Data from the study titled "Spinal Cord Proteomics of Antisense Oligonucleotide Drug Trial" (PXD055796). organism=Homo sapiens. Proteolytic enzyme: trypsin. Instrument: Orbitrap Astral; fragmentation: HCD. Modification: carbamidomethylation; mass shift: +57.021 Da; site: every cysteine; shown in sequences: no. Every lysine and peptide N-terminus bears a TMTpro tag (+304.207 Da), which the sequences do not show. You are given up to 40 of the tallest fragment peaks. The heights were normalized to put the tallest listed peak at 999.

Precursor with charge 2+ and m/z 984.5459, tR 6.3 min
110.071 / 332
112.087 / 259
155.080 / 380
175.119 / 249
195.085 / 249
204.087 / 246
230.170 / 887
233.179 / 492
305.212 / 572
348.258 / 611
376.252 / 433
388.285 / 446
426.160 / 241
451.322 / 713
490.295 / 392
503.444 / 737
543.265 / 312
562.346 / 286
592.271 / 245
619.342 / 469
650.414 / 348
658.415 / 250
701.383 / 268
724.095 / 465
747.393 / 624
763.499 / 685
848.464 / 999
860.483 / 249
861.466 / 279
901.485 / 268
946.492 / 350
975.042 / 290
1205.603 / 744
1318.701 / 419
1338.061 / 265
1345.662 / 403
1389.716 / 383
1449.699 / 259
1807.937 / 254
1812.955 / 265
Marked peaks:
mz,ion
451.322,y1 +K
650.414,y3 +AQ
763.499,y4 +L
376.252,b1 +A
490.295,b2 +N
619.342,b3 +E
747.393,b4 +Q
860.483,b5 +L
1205.603,b8 +TDE
1318.701,b9 +L
1389.716,b10 +A
562.346,y2-NH3
348.258,a1
Peptide call: ANEQLTDELAQK
ID confidence: 0.99
Modified residues: only the fixed ones
Monoisotopic mass: 1967.0821 Da
Precursor mass error: -2.4 ppm
Explained intensity: 38%
Source protein: Kinesin heavy chain isoform 5C (KIF5C, O60282)
Position in protein: 511-522
Taxon: Homo sapiens